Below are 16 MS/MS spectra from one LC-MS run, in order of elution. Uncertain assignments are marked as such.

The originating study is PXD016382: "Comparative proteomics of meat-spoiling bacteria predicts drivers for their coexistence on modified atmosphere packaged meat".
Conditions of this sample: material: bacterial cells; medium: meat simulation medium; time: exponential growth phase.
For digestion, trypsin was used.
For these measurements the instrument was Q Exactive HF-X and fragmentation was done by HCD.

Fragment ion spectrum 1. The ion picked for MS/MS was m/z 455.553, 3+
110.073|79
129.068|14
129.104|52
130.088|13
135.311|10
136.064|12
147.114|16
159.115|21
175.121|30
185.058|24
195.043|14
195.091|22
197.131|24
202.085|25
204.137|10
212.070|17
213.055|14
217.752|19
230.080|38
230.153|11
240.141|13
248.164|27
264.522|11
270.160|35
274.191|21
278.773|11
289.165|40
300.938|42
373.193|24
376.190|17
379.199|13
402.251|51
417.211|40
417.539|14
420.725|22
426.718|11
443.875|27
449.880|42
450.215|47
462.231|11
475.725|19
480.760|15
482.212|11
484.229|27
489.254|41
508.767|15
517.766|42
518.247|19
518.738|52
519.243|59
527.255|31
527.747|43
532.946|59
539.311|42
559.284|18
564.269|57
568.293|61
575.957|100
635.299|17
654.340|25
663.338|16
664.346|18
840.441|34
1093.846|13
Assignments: 175.121 -> y1 +R, 289.165 -> y2 +N, 402.251 -> y3 +I, 539.311 -> y4 +H, 270.160 -> y4²⁺, 654.340 -> y5 +D, 840.441 -> y7 +SV, 420.725 -> y7²⁺, 489.254 -> y8²⁺ +H, 517.766 -> y9²⁺ +G, 568.293 -> y10²⁺ +T, 379.199 -> y10³⁺, 417.211 -> y11³⁺ +N, 230.080 -> b2 +DN, 559.284 -> y10-H2O²⁺, 212.070 -> b2-H2O, 213.055 -> b2-NH3, 202.085 -> a2, 449.880 -> p-NH3³⁺, 110.073 -> imm. H, 450.215 -> p-NH3³⁺ isotope
Rank 1: DNTGHSVDHINR (confidence 99%)
PTMs: none; Monoisotopic mass: 1363.6229 Da; Matched intensity: 41%; Residues whose order the peaks leave open: S6-V7

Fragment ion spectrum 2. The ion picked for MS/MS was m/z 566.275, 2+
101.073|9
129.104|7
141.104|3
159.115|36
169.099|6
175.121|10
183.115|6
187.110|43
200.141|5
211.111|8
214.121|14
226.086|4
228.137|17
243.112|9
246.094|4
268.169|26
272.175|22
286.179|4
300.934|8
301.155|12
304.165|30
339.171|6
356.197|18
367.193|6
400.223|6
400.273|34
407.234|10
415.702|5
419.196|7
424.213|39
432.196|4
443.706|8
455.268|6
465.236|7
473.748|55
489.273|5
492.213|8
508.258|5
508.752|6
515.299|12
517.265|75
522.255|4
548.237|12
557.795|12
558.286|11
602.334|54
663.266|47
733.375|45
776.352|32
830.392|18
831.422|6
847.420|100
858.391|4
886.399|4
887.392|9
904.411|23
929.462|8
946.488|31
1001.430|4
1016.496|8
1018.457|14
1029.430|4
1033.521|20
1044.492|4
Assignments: 175.121 -> y1 +R, 304.165 -> y2 +E, 419.196 -> y3 +D, 548.237 -> y4 +E, 663.266 -> y5 +D, 776.352 -> y6 +I, 904.411 -> y7 +Q, 1018.457 -> y8 +N, 228.137 -> b2 +IN, 356.197 -> b3 +Q, 886.399 -> y7-H2O, 887.392 -> y7-NH3, 443.706 -> y7-H2O²⁺, 1001.430 -> y8-NH3, 211.111 -> b2-NH3, 339.171 -> b3-NH3, 200.141 -> a2, 101.073 -> imm. Q
Rank 1: INQIDEDER (confidence 99%)
PTMs: none; Monoisotopic mass: 1130.5204 Da; Matched intensity: 24%; Residues whose order the peaks leave open: none
Probably mixed in: VSVNMSDKPR/2 at m/z 566.80, with 187.110 -> b2, 272.175 -> y2, 286.179 -> b3, 400.223 -> b4, 400.273 -> y3, 515.299 -> y4, 602.334 -> y5, 733.375 -> y6, 847.420 -> y7, 946.488 -> y8, 1033.521 -> y9

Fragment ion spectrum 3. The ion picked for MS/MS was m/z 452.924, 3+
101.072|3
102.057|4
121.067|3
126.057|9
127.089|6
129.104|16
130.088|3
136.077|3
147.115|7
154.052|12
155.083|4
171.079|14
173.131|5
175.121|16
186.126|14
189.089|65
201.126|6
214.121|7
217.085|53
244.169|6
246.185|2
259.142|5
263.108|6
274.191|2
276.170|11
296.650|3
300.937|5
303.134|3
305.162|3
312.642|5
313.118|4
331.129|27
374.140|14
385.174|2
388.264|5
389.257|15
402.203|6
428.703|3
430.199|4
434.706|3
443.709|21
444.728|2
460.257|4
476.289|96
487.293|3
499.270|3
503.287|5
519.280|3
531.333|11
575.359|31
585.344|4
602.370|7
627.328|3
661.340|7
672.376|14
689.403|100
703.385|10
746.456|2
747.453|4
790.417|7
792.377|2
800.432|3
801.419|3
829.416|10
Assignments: 175.121 -> y1 +R, 274.191 -> y2 +V, 531.333 -> y5 +GSL, 602.370 -> y6 +A, 499.270 -> b4, 627.328 -> b5 +Q, 585.344 -> y6-NH3, 305.162 -> b5-H2O²⁺, 102.057 -> a1, 101.072 -> imm. Q
Rank 1: ERVNQQAGSLVR (confidence 90%)
PTMs: none; Monoisotopic mass: 1355.7270 Da; Matched intensity: 8%; Residues whose order the peaks leave open: E1-N4, G8-L10
Probably mixed in: SENVSITR/2 at m/z 453.24, with 217.085 -> b2, 276.170 -> y2, 331.129 -> b3, 389.257 -> y3, 430.199 -> b4, 476.289 -> y4, 575.359 -> y5, 689.403 -> y6

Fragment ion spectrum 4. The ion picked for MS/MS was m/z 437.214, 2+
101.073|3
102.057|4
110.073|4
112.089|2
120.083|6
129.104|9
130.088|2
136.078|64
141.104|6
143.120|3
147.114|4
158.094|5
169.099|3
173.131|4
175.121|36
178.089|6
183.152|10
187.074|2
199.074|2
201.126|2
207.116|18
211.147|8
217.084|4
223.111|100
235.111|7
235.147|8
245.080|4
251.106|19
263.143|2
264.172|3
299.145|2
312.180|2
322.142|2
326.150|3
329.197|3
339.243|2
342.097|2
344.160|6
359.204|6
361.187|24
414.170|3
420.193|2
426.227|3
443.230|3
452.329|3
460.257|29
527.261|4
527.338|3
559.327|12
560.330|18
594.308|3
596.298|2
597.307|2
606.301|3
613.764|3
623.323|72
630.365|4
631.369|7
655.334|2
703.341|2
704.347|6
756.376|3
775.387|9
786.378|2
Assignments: 175.121 -> y1 +R, 361.187 -> y3 +GE, 460.257 -> y4 +V, 623.323 -> y5 +Y, 251.106 -> b2 +SY, 414.170 -> b3 +Y, 158.094 -> y1-NH3, 344.160 -> y3-NH3, 443.230 -> y4-NH3, 606.301 -> y5-NH3, 223.111 -> a2, 187.074 -> internal GE, 235.147 -> internal YV-CO, 263.143 -> internal YV, 102.057 -> imm. E, 112.089 -> imm. R-NH3, 136.078 -> imm. Y
Rank 1: SYYVGER (confidence 99%)
PTMs: none; Monoisotopic mass: 872.4028 Da; Matched intensity: 64%; Residues whose order the peaks leave open: S1-Y2, G5-E6

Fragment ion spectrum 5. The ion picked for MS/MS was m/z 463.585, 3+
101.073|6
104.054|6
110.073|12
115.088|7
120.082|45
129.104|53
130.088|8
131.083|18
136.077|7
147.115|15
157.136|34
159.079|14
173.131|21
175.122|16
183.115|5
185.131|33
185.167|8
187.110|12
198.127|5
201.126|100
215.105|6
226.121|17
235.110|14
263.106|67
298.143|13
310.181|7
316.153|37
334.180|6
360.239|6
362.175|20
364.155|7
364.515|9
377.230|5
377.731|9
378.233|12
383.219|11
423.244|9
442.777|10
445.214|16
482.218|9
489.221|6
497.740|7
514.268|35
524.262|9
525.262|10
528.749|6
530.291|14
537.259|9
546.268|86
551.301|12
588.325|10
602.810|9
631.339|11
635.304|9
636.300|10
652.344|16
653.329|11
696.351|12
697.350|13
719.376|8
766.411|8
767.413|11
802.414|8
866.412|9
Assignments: 147.115 -> y1 +K, 360.239 -> y3 +GR, 719.376 -> y6 +TEE, 866.412 -> y7 +M(ox), 497.740 -> y8²⁺ +Q, 546.268 -> y9²⁺ +P, 364.515 -> y9³⁺, 602.810 -> y10²⁺ +I, 185.131 -> b2 +LA, 129.104 -> y1-H2O, 130.088 -> y1-NH3, 802.414 -> y7-CH4SO, 514.268 -> y9-CH4SO²⁺, 537.259 -> y9-H2O²⁺, 157.136 -> a2, 101.073 -> imm. Q, 104.054 -> imm. M
Rank 1: LAIPQM(ox)TEEGRK (confidence 99%)
PTMs: oxidation on M6; Monoisotopic mass: 1387.7130 Da; Matched intensity: 32%; Residues whose order the peaks leave open: L1-A2, T7-E9, G10-R11

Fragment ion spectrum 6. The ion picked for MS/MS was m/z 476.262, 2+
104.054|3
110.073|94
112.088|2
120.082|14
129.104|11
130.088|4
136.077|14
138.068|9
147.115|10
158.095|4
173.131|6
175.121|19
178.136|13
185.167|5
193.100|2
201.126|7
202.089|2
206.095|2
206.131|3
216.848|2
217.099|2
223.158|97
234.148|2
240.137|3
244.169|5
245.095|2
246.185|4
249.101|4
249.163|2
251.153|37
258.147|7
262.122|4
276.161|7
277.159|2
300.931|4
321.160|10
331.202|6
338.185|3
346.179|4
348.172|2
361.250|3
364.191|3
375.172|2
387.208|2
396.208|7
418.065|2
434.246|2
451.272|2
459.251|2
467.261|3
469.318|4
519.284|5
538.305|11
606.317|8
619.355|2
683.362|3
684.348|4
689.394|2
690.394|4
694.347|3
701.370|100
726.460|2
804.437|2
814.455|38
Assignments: 175.121 -> y1 +R, 338.185 -> y2 +Y, 451.272 -> y3 +I, 538.305 -> y4 +S, 701.370 -> y5 +Y, 814.455 -> y6 +I, 251.153 -> b2 +HI, 158.095 -> y1-NH3, 321.160 -> y2-NH3, 434.246 -> y3-NH3, 683.362 -> y5-H2O, 684.348 -> y5-NH3, 396.208 -> b3-H2O, 223.158 -> a2, 467.261 -> p-H2O²⁺, 173.131 -> internal SI-CO, 201.126 -> internal SI, 249.163 -> internal IY-CO, 277.159 -> internal IY, 346.179 -> internal IYS-H2O, 364.191 -> internal IYS, 110.073 -> imm. H, 112.088 -> imm. R-NH3, 136.077 -> imm. Y
Rank 1: HIYSIYR (confidence 99%)
PTMs: none; Monoisotopic mass: 950.4974 Da; Matched intensity: 73%; Residues whose order the peaks leave open: none

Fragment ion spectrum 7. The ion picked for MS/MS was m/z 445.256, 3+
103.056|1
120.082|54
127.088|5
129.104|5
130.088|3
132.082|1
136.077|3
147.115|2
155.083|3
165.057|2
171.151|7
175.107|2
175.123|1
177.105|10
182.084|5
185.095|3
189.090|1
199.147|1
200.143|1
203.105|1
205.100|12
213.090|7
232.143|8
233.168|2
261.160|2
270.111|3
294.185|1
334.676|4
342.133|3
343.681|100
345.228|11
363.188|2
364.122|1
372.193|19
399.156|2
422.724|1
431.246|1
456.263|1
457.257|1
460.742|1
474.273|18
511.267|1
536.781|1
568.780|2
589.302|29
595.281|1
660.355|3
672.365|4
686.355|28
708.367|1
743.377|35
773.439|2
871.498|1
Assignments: 147.115 -> y1 +K, 672.365 -> y6, 871.498 -> y8 +AK, 203.105 -> b2 +TT, 129.104 -> y1-H2O, 130.088 -> y1-NH3, 185.095 -> b2-H2O, 175.107 -> a2, 120.082 -> imm. F
Rank 1: TTFLAKPGEIEK (confidence 90%)
PTMs: none; Monoisotopic mass: 1332.7289 Da; Matched intensity: 18%; Residues whose order the peaks leave open: F3-L4, A5-K6, P7-E11

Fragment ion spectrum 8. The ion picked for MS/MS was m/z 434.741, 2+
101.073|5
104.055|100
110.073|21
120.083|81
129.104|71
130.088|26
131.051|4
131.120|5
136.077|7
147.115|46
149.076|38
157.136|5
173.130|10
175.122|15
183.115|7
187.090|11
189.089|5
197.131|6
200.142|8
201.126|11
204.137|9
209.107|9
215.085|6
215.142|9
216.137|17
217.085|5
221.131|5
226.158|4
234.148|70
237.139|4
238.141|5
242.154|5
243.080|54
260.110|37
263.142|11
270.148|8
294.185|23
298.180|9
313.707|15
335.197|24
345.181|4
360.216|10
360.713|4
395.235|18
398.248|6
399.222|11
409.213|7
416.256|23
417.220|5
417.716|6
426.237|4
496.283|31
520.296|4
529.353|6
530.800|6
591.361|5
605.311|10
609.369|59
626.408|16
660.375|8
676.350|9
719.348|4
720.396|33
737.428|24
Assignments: 147.115 -> y1 +K, 294.185 -> y2 +F, 395.235 -> y3 +T, 496.283 -> y4 +T, 609.369 -> y5 +I, 737.428 -> y6 +Q, 260.110 -> b2 +MQ, 129.104 -> y1-H2O, 130.088 -> y1-NH3, 591.361 -> y5-H2O, 720.396 -> y6-NH3, 360.216 -> y6-H2O²⁺, 243.080 -> b2-NH3, 197.131 -> internal IT-H2O, 215.142 -> internal IT, 242.154 -> internal QI, 101.073 -> imm. Q, 104.055 -> imm. M, 120.083 -> imm. F
Rank 1: MQITTFK (confidence 99%)
PTMs: none; Monoisotopic mass: 867.4524 Da; Matched intensity: 57%; Residues whose order the peaks leave open: none

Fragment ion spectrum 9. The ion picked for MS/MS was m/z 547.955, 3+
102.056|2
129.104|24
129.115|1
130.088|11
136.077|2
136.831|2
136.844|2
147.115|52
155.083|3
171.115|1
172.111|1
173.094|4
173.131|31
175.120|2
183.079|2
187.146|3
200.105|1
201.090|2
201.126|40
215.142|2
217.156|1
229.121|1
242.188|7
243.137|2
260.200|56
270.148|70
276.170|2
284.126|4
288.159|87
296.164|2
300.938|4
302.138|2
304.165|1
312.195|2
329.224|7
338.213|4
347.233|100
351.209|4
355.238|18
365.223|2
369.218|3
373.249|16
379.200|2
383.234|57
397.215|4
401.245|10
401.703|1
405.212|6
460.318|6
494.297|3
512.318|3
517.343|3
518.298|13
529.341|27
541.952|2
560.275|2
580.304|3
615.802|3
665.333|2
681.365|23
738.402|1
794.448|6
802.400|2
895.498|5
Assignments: 147.115 -> y1 +K, 260.200 -> y2 +L, 802.400 -> y7, 401.703 -> y7²⁺, 615.802 -> y11²⁺, 665.333 -> y12²⁺ +V, 200.105 -> b2 +QA, 129.104 -> y1-H2O, 130.088 -> y1-NH3, 242.188 -> y2-H2O, 738.402 -> y7-CH4SO, 183.079 -> b2-NH3, 296.164 -> b3-NH3, 172.111 -> a2, 541.952 -> p-H2O³⁺, 102.056 -> imm. E
Rank 1: QAIVADLESGNHM(ox)LK (confidence 90%)
PTMs: oxidation on M13; Monoisotopic mass: 1640.8192 Da; Matched intensity: 22%; Residues whose order the peaks leave open: Q1-A2, A5-E8, S9-M13
Probably mixed in: EATLYLTER/2 at m/z 548.29, with 175.120 -> y1, 201.090 -> b2, 302.138 -> b3, 304.165 -> y2, 405.212 -> y3, 518.298 -> y4, 681.365 -> y5, 794.448 -> y6, 895.498 -> y7

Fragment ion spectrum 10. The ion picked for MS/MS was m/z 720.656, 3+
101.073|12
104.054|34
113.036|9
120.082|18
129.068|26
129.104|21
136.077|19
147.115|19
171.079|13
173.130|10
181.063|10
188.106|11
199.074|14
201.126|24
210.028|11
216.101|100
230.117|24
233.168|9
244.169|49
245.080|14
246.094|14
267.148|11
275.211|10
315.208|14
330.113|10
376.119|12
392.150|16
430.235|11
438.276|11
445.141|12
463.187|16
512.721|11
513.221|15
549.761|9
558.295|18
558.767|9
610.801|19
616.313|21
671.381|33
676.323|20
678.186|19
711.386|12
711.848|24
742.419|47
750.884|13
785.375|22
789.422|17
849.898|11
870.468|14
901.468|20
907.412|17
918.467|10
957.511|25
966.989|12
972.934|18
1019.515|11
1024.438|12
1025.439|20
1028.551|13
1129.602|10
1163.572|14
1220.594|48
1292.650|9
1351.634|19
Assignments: 147.115 -> y1 +K, 275.211 -> y2 +K, 438.276 -> y3 +Y, 789.422 -> y6 +TSY, 918.467 -> y7 +E, 1019.515 -> y8 +T, 1163.572 -> y10 +GS, 1220.594 -> y11 +G, 610.801 -> y11²⁺, 1351.634 -> y12 +M, 676.323 -> y12²⁺, 785.375 -> y14²⁺ +FA, 849.898 -> y15²⁺ +E, 907.412 -> y16²⁺ +D, 972.934 -> y17²⁺ +M, 216.101 -> b2 +TN, 129.104 -> y1-H2O, 199.074 -> b2-NH3, 330.113 -> b3-NH3, 445.141 -> b4-NH3, 188.106 -> a2, 245.080 -> internal DE, 246.094 -> internal NM, 376.119 -> internal MDE, 392.150 -> internal DEF, 463.187 -> internal DEFA, 104.054 -> imm. M, 120.082 -> imm. F, 136.077 -> imm. Y
Rank 1: TNMDEFAMGGSTETSYYKK (confidence 99%)
PTMs: none; Monoisotopic mass: 2158.9187 Da; Matched intensity: 49%; Residues whose order the peaks leave open: T1-N2, F6-A7, G10-S11, T14-Y16
Probably mixed in: AGTMTTVHAYTASQALQDAPK/3 at m/z 721.37, with 129.068 -> b2, 230.117 -> b3, 244.169 -> y2, 315.208 -> y3, 430.235 -> y4, 558.295 -> y5, 671.381 -> y6, 742.419 -> y7, 957.511 -> y9, 1028.551 -> y10, 1129.602 -> y11

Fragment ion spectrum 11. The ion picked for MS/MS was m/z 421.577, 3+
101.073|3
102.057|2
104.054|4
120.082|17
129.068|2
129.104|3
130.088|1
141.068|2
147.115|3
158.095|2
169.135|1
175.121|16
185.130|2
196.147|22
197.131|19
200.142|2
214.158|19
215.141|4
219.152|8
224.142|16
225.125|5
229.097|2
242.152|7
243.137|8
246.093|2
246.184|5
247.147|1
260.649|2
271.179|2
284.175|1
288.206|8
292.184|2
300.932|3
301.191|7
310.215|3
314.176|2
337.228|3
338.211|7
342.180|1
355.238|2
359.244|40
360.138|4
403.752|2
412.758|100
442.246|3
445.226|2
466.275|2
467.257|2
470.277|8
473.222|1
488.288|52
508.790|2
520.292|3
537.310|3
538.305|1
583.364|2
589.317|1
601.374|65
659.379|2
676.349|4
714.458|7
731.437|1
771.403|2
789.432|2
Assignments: 147.115 -> y1 +K, 246.184 -> y2 +V, 731.437 -> y6, 508.790 -> y9²⁺ +ADV, 247.147 -> b2 +FV, 129.104 -> y1-H2O, 130.088 -> y1-NH3, 219.152 -> a2, 102.057 -> imm. E, 120.082 -> imm. F
Rank 1: FVADVEKLDVK (confidence 90%)
PTMs: none; Monoisotopic mass: 1261.6918 Da; Matched intensity: 9%; Residues whose order the peaks leave open: F1-V2, A3-V5, E6-D9

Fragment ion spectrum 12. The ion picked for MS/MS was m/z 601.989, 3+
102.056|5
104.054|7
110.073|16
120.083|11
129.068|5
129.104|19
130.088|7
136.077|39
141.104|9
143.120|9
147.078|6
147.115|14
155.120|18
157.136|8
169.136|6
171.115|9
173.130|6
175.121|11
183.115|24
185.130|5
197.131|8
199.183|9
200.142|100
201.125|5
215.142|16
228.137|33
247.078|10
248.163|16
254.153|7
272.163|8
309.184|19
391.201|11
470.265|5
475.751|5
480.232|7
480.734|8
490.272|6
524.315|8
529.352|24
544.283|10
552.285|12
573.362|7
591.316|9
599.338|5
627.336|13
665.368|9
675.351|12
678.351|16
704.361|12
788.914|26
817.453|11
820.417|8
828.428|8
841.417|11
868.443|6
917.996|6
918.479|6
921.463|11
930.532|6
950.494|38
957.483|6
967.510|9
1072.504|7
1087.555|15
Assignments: 147.115 -> y1 +K, 248.163 -> y2 +T, 524.315 -> y4 +YL, 950.494 -> y8, 475.751 -> y8²⁺, 1087.555 -> y9 +H, 544.283 -> y9²⁺, 675.351 -> y11²⁺ +YV, 788.914 -> y14²⁺ +GAV, 228.137 -> b2 +NI, 129.104 -> y1-H2O, 130.088 -> y1-NH3, 820.417 -> b15-H2O²⁺, 200.142 -> a2, 129.068 -> internal GA, 143.120 -> internal IG-CO, 171.115 -> internal IG, 197.131 -> internal LT-H2O, 215.142 -> internal LT, 391.201 -> internal GAVY, 110.073 -> imm. H, 136.077 -> imm. Y
Rank 1: NIGAVYVHPDVDYLTK (confidence 90%)
PTMs: none; Monoisotopic mass: 1802.9203 Da; Matched intensity: 52%; Residues whose order the peaks leave open: N1-I2, G3-V5, Y6-V7, P9-D12, Y13-L14
Probably mixed in: ISALLSEEIAR/2 at m/z 601.35, with 175.121 -> y1, 201.125 -> b2, 272.163 -> b3, 704.361 -> y6, 817.453 -> y7, 930.532 -> y8

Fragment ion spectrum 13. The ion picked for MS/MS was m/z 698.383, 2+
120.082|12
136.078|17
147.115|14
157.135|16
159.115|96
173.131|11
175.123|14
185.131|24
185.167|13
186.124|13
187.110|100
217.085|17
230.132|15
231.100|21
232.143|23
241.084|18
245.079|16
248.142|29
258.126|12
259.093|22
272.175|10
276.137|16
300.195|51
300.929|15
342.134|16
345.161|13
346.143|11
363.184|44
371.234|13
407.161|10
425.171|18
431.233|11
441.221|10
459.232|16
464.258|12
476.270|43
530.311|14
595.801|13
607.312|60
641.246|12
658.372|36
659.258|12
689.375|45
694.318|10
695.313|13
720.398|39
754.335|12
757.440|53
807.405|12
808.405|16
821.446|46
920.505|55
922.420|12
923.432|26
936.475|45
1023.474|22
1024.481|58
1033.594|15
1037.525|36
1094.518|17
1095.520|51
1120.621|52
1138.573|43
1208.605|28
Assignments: 175.123 -> y1 +R, 530.311 -> y4 +QNL, 658.372 -> y5 +Q, 757.440 -> y6 +V, 920.505 -> y7 +Y, 1033.594 -> y8 +L, 1120.621 -> y9 +S, 276.137 -> b2 +QF, 258.126 -> b2-H2O, 345.161 -> b3-H2O, 346.143 -> b3-NH3, 459.232 -> b4-NH3, 248.142 -> a2, 689.375 -> p-H2O²⁺, 120.082 -> imm. F, 136.078 -> imm. Y
Rank 1: QFSLYVQQNLR (confidence 99%)
PTMs: none; Monoisotopic mass: 1394.7306 Da; Matched intensity: 25%; Residues whose order the peaks leave open: Q1-F2, Q8-L10
Probably mixed in: EETTDTLMIMGR/2 at m/z 698.83, with 232.143 -> y2, 259.093 -> b2, 363.184 -> y3, 476.270 -> y4, 607.312 -> y5, 720.398 -> y6, 821.446 -> y7, 936.475 -> y8, 1037.525 -> y9, 1138.573 -> y10

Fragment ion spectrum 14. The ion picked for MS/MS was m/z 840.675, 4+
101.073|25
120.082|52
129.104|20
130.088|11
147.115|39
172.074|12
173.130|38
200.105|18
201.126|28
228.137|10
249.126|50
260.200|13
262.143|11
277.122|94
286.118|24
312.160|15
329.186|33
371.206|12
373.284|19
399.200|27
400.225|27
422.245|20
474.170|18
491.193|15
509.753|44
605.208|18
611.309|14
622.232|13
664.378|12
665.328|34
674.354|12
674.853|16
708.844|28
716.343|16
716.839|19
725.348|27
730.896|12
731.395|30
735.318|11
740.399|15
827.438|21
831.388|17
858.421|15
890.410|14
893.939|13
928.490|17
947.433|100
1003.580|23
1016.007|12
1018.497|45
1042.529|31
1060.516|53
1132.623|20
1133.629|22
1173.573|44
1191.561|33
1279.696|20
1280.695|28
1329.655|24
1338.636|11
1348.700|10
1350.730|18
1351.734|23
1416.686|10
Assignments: 611.309 -> y5, 1018.497 -> y8 +PYF, 509.753 -> y8²⁺, 1416.686 -> y12, 708.844 -> y12²⁺, 858.421 -> y15²⁺ +GEI, 893.939 -> y16²⁺ +A, 1016.007 -> b20²⁺, 101.073 -> imm. Q, 120.082 -> imm. F
Rank 1: GDNLVAGQFANKNPFAGEISPVDPYFHQNGR (confidence 60%)
Probably mixed in: TVQAFESTEEAIIIK/2 at m/z 839.96, with 147.115 -> y1, 201.126 -> b2, 260.200 -> y2, 329.186 -> b3, 373.284 -> y3, 400.225 -> b4, 1003.580 -> y9, 1132.623 -> y10, 1279.696 -> y11, 1350.730 -> y12

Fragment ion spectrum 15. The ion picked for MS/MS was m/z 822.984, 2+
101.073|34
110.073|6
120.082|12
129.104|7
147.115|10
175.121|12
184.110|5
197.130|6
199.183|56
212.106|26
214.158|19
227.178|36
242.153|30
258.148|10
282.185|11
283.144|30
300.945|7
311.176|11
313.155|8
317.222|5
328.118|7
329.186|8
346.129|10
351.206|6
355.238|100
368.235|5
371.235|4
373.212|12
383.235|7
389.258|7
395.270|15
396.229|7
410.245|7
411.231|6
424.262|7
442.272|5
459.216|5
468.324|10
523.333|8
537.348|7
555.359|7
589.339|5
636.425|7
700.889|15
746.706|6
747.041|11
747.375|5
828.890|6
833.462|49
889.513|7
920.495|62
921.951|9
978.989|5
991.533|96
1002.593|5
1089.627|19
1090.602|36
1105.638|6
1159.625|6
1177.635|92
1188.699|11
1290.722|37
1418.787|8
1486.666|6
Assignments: 175.121 -> y1 +R, 389.258 -> y3 +TI, 589.339 -> y5 +AE, 833.462 -> y7 +PF, 920.495 -> y8 +S, 991.533 -> y9 +A, 1090.602 -> y10 +V, 1177.635 -> y11 +S, 1290.722 -> y12 +I, 1418.787 -> y13 +Q, 227.178 -> b2 +LI, 355.238 -> b3 +Q, 468.324 -> b4 +I, 555.359 -> b5 +S, 1159.625 -> y11-H2O, 700.889 -> y13-H2O²⁺, 537.348 -> b5-H2O, 199.183 -> a2, 214.158 -> internal IQ-CO, 242.153 -> internal IQ, 258.148 -> internal SVA, 311.176 -> internal QIS-H2O, 329.186 -> internal QIS, 371.235 -> internal ISVA, 442.272 -> internal IQIS, 101.073 -> imm. Q, 120.082 -> imm. F
Rank 1: LIQISVASPFAETIR (confidence 99%)
PTMs: none; Monoisotopic mass: 1643.9247 Da; Matched intensity: 70%; Residues whose order the peaks leave open: P9-F10, A11-E12, T13-I14

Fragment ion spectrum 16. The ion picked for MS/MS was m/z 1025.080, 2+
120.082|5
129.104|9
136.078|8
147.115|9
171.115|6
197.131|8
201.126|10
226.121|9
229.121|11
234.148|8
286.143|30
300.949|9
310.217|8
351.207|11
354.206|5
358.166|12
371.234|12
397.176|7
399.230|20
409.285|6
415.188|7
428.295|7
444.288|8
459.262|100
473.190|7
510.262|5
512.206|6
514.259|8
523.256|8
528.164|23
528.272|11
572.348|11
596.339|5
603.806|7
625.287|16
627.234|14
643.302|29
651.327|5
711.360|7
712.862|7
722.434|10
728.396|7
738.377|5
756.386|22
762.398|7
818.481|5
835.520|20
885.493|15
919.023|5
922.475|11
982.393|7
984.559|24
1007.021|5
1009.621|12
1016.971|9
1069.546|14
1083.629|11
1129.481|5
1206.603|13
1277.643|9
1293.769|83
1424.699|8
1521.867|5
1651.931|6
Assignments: 147.115 -> y1 +K, 234.148 -> y2 +S, 459.262 -> y4 +PQ, 572.348 -> y5 +I, 885.493 -> y8 +NAQ, 984.559 -> y9 +V, 1083.629 -> y10 +V, 1293.769 -> y12 +PL, 171.115 -> b2 +GL, 286.143 -> b3 +D, 399.230 -> b4 +I, 528.272 -> b5 +E, 643.302 -> b6 +D, 756.386 -> b7 +L, 129.104 -> y1-H2O, 510.262 -> b5-H2O, 625.287 -> b6-H2O, 738.377 -> b7-H2O, 371.234 -> a4, 728.396 -> a7, 201.126 -> internal LD-CO, 226.121 -> internal PQ, 229.121 -> internal LD, 310.217 -> internal PLV, 358.166 -> internal DIE, 409.285 -> internal PLVV, 473.190 -> internal DIED
Rank 1: GLDIEDLPLVVNAQIPQSK (confidence 50%); alternatively GLDIEDLPLVVNAQLPQSK (confidence 50%)